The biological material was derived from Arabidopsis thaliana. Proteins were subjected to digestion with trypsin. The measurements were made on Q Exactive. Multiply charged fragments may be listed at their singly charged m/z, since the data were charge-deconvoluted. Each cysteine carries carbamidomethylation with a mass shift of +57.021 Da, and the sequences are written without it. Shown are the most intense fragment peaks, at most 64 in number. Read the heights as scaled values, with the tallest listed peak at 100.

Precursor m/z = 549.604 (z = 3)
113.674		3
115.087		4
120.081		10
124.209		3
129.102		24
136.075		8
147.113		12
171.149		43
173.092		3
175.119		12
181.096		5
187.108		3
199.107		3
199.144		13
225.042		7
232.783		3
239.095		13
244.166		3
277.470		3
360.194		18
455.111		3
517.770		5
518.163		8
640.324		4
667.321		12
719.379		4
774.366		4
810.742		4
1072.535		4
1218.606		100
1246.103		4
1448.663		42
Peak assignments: 171.149 -> a2; 175.119 -> y1; 181.096 -> PT-H2O internal; 187.108 -> SV internal; 199.107 -> PT internal; 199.144 -> b2; 360.194 -> y6++; 667.321 -> y12++; 719.379 -> y6; 774.366 -> y14++; 1218.606 -> y11; 1448.663 -> y13
ID: VVDDPTSVDGTTRER (90%)
Formula: C66H111N21O28; Monoisotopic mass: 1645.7907 Da; Intensity explained: 67%; Bonds covered: 6 of 14; Precursor neutral mass: 1645.790 Da; Residues whose order the peaks leave open: P5-D9, G10-E14